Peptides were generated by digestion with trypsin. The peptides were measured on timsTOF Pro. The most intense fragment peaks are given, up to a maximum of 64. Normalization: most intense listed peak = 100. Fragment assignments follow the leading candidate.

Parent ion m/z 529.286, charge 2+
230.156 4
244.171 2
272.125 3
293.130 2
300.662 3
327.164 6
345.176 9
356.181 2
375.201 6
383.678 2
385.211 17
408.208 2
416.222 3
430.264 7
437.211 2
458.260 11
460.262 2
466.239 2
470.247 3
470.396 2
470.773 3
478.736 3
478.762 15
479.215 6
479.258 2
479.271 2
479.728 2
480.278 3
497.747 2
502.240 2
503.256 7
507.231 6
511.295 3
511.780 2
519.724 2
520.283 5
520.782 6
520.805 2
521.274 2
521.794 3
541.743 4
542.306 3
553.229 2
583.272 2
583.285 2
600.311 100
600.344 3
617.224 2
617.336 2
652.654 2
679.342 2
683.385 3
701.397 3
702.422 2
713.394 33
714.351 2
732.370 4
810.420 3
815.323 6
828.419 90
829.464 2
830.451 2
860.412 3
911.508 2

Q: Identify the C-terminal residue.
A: Arginine, symbol R.

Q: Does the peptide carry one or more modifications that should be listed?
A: Affirmative: deamidation on Q8.

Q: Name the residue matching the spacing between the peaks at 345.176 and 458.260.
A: The step is 113.084; leucine or isoleucine (L/I) has residue mass 113.084 and matches it.

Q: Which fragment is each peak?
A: {"375.20": "y3 +AQ[Deamidated]R", "503.26": "y4 +Q", "600.31": "y5 +P", "300.66": "y5 2+", "713.39": "y6 +L", "828.42": "y7 +D", "478.76": "y8 2+ +K", "345.18": "b3 +TKD", "458.26": "b4 +L", "683.39": "b6 +PQ", "583.29": "y5-NH3", "810.42": "y7-H2O", "470.25": "y8-NH3 2+", "327.16": "b3-H2O", "430.26": "a4", "520.28": "prec-H2O 2+", "520.78": "prec-NH3 2+"}

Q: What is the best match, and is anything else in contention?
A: TKDLPQAQ[Deamidated]R [0.95]

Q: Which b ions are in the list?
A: b3, b4 and b6.